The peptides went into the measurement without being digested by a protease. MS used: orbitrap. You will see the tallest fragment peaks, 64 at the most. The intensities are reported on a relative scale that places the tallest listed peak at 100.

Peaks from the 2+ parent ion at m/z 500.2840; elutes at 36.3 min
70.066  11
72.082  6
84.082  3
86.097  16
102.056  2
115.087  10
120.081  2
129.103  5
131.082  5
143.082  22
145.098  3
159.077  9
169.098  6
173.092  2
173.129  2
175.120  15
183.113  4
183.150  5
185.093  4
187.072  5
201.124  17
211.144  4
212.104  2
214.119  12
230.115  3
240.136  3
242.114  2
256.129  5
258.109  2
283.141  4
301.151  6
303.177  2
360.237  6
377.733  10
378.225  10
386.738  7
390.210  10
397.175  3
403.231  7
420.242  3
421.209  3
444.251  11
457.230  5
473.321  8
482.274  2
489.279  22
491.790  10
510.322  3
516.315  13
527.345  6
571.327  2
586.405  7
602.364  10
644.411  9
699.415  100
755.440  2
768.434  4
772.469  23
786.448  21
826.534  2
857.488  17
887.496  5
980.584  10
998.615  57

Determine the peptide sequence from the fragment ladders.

With a charge of 2+, the precursor at m/z 500.2840 amounts to 998.553 Da as a neutral molecule.

y ladder from the C-terminus, baseline water + proton = 19.018:
y1 175.120: +156.102 = R
y 303.177: +128.057 = possibly Q, or A + G (order not shown)
y 390.210: +87.033 = S
y 489.279: +99.069 = V
y 602.364: +113.085 = L/I
y 699.415: +97.051 = P
y 786.448: +87.033 = S
y 857.488: +71.040 = A
Whole peptide (MH+) minus the last y ion: 142.07 = a mass that would fit A + A

b fragments, read from the N-terminus, starting with one proton (1.007):
b2 143.082: +142.075 = a mass that would fit A + A
b3 214.119: +71.037 = A
b4 301.151: +87.032 = S

Sequence with mass gaps: {142.075}ASPLVS{128.057}R. Leu and Ile weigh the same, so both are written L.

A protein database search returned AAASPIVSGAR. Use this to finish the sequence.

142.075 Da is AA, whose residues add up to 142.074.
128.057 Da is GA, whose residues add up to 128.059.
Its calculated mass is 998.551 Da, and the precursor gives 998.553.

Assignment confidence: firm
Annotated peaks: y7 (699.42), b2 (143.08), y5 (489.28), y8 (786.45), y9 (857.49), imm L/I (86.10), y1 (175.12), b3 (214.12), imm P (70.07), a2 (115.09), y4 (390.21), y6 (602.36), int(AS) (159.08), b4 (301.15), imm V (72.08), int(PI-CO) (183.15), int(ASP) (256.13), int(AS-CO) (131.08), b4-H2O (283.14), int(PI) (211.14), int(SP) (185.09), y8-H2O (768.43), int(AAS) (230.12), y9-H2O++ (420.24), y3 (303.18), int(AAS-H2O) (212.10)